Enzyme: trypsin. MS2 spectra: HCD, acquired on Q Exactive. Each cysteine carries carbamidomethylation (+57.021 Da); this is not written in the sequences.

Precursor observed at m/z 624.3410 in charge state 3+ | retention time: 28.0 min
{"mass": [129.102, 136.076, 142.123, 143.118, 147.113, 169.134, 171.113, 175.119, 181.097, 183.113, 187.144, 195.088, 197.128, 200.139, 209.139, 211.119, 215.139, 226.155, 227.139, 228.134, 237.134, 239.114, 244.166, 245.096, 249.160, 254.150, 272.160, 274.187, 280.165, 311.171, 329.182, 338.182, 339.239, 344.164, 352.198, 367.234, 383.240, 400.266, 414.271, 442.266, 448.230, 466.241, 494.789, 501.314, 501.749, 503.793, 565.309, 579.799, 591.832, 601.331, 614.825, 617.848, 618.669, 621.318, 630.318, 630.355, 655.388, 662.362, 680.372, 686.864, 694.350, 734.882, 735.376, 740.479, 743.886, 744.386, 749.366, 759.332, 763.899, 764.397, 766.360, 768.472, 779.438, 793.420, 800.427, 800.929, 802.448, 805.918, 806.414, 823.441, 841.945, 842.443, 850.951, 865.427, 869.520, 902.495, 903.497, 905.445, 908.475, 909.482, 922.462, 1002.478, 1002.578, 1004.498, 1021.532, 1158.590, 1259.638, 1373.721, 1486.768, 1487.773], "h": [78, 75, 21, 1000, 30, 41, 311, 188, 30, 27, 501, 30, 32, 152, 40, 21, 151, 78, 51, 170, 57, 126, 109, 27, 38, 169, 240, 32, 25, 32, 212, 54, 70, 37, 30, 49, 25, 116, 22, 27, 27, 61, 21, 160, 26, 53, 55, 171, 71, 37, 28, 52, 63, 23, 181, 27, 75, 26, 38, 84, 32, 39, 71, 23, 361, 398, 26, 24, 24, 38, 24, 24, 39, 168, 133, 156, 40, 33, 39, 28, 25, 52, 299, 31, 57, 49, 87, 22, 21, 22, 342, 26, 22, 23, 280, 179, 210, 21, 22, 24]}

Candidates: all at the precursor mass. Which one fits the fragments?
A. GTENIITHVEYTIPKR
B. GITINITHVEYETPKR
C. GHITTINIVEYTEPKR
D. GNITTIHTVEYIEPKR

B. Per candidate, the matched b and y ions number 2 for A, 18 for B, 8 for C and 2 for D.

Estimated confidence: 0.99
Peak assignments: imm(Y) = 136.076, a(2) = 143.118, b(2) = 171.113, y(1) = 175.119, int. IT-28 = 187.144, int. IT-18 = 197.128, int. IN-28 = 200.139, int. HV-28 = 209.139, int. TH-28 = 211.119, int. IT = 215.139, int. PK = 226.155, int. IN = 228.134, int. HV = 237.134, int. TH = 239.114, a(3) = 244.166, b(3)-18 = 254.150, b(3) = 272.160, int. TIN-18 = 311.171, int. TIN = 329.182, int. THV = 338.182, int. ITH = 352.198, b(4)-18 = 367.234, y(3)-17 = 383.240, y(3) = 400.266, int. ITIN = 442.266, int. NITH = 466.241, y(4) = 501.314, y(9)^2 = 579.799, precursor-17^3 = 618.669, y(10)^2 = 630.318, y(5) = 630.355, y(11)^2 = 686.864, y(12)-18^2 = 734.882, y(12)-17^2 = 735.376, y(12)^2 = 743.886, y(12)^2 13C = 744.386, y(6) = 793.420, y(13)^2 = 800.427, y(13)^2 13C = 800.929, y(14)-18^2 = 841.945, y(14)-17^2 = 842.443, y(14)^2 = 850.951, y(7) = 922.462, y(8)-17 = 1004.498, y(8) = 1021.532, y(9) = 1158.590, y(10) = 1259.638, y(12) = 1486.768, y(12) 13C = 1487.773